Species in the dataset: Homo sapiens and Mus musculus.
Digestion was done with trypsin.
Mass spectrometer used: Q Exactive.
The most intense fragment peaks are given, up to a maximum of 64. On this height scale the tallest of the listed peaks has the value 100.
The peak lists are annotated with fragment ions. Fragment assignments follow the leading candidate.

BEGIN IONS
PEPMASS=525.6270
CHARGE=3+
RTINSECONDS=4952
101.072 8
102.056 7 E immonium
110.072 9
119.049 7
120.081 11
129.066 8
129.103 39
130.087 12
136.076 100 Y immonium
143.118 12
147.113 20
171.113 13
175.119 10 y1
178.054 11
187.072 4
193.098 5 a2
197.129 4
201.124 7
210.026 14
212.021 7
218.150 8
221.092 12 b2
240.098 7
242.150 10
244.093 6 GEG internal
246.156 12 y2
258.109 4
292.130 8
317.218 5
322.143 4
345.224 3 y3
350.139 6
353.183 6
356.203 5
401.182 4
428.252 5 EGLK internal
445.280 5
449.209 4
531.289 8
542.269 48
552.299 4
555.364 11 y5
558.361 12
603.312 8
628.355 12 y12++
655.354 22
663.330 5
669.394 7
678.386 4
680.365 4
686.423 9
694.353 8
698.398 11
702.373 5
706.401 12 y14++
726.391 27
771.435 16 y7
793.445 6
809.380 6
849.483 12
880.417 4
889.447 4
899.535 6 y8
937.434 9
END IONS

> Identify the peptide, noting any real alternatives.
YGVGEGLKSEPIVAR - strong
Another precursor seems to contribute: RAQADLAYQLQVAK (3+, m/z 525.63): y1 147.11, y2 218.15, y3 317.22, b3 356.20, y4 445.28, b5 542.27, y5 558.36, b6 655.35, y6 686.42, b7 726.39, y7 849.48